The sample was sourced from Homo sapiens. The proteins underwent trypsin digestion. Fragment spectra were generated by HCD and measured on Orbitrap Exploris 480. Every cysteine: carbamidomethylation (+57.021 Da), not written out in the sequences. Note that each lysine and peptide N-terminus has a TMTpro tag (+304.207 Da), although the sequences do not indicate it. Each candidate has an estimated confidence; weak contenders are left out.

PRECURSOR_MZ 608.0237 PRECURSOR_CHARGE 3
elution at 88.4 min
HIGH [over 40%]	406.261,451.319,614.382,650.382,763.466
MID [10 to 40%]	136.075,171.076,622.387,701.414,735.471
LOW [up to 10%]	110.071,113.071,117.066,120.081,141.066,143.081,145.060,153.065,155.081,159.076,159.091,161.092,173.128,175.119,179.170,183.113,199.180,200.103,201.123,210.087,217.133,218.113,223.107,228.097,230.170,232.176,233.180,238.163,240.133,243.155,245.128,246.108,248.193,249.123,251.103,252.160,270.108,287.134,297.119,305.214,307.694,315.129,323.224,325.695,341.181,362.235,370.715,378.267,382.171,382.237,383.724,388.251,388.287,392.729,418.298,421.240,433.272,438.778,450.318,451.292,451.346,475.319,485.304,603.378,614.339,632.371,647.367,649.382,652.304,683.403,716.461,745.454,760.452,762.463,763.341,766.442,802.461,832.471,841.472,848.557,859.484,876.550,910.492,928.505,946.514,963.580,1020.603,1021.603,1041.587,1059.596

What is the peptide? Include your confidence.
TPFLLSGTSYK
Confidence: 0.99

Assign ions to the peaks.
int SG-CO 117.066; F immonium 120.081; Y immonium 136.075; int GT-H2O 141.066; int SG 145.060; int GT 159.076; int LS-CO 173.128; int LS-H2O 183.113; int LS 201.123; int PF-CO 217.133; int SY-CO 223.107; int SGT-H2O 228.097; int PF 245.128; int SGT 246.108; int SY 251.103; intact tag 305.214; y2²⁺ 307.694; a1 378.267; y4-H2O²⁺ 392.729; b1 406.261; y5-H2O²⁺ 421.240; y1 451.319; a2 475.319; b2-H2O 485.304; y2 614.382; a3 622.387; b3-H2O 632.371; b3 650.382; y3-H2O 683.403; y3 701.414; a4 735.471; b4-H2O 745.454; b4 763.466; y4 802.461; y5-H2O 841.472; a5 848.557; y5 859.484; b5 876.550; y6-H2O 928.505; y6 946.514; b6 963.580; b7 1020.603; b7 isotope 1021.603; y7-H2O 1041.587; y7 1059.596

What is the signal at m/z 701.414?
m/z 701.414 represents y3, namely the last 3 residues (SYK), charge 1+.